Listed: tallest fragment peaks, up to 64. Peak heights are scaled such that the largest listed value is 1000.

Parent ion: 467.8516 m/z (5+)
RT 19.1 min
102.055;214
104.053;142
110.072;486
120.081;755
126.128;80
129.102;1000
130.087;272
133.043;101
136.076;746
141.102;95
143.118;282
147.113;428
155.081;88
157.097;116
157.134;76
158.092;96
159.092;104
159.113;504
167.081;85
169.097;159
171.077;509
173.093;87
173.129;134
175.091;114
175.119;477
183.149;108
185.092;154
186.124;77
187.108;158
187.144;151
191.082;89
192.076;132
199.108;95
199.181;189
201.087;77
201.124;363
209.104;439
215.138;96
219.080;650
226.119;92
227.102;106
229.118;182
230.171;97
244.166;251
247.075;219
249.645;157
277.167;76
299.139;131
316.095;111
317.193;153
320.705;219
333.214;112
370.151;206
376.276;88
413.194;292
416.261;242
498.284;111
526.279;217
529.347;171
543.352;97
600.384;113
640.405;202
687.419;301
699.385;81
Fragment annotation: immonium E 102.055, immonium H 110.072, immonium F 120.081, y1-18 129.102, y1-17 130.087, y1 147.113, b2 209.104, y4-17^2 215.138, y6^2 320.705, y3 333.214, b4 413.194, a5 498.284, b5 526.279, y5 543.352, y6 640.405, y13^2 699.385
Plausible peptides:
  AHFGLPSVEAEDKEGKPPISVK (probable, 90%)
Elemental formula: C105H167N27O33
Mass error: -0.1 ppm
Matched intensity: 36%
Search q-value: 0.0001
From protein: AP-1 complex subunit mu-1 (AP1M1, Q9BXS5)
Location: 358-379
Organism: Homo sapiens
Observed mass: 2334.222 Da
Residues the ladder does not order: A1-H2, F3-G4, P6-E9, A10-K16, P18-I19, S20-V21

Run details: Sample species: Homo sapiens. Conditions of this sample: extract: immunoprecipitate, in-gel digest. Digestion enzyme: trypsin. Note that the data were acquired on Q Exactive with HCD fragmentation.